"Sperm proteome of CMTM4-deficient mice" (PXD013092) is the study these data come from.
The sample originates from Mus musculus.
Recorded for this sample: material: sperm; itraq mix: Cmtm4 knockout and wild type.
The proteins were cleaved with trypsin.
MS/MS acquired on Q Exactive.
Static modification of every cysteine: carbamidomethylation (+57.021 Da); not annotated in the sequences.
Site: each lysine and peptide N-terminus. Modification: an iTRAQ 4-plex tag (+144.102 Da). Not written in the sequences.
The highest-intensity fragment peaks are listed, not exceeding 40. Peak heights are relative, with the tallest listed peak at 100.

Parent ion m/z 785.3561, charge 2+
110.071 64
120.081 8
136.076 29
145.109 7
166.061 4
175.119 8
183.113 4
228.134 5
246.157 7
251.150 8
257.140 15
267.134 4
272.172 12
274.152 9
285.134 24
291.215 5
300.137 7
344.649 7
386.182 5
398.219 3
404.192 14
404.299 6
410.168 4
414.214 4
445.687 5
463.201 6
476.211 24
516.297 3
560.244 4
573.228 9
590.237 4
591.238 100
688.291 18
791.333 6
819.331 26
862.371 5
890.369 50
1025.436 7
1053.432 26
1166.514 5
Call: ESDDPMAYIHFT
Confidence: firm, 99%
Chemical formula: C67[13C]3H100N15[15N]O23S | Share of listed intensity explained: 87% | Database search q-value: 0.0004 | From protein: Endoplasmin (Hsp90b1, P08113) | Position in protein: 365-376 | Taxon: Mus musculus | Precursor neutral mass: 1568.698 Da
Marked peaks: 591.238 [b4], 110.071 [immonium H], 890.369 [b7], 136.076 [immonium Y], 819.331 [b6], 1053.432 [b8], 285.134 [internal HF], 476.211 [b3], 688.291 [b5], 257.140 [internal HF-CO], 404.192 [y3], 274.152 [b1], 573.228 [b4-H2O], 120.081 [immonium F], 251.150 [internal IH], 1025.436 [a8], 145.109 [tag ion], 300.137 [internal PMA], 246.157 [a1], 463.201 [internal PMAY], 791.333 [a6], 862.371 [a7], 386.182 [y3-H2O], 1166.514 [b9], 267.134 [y2], 414.214 [internal YIH], 398.219 [internal IHF]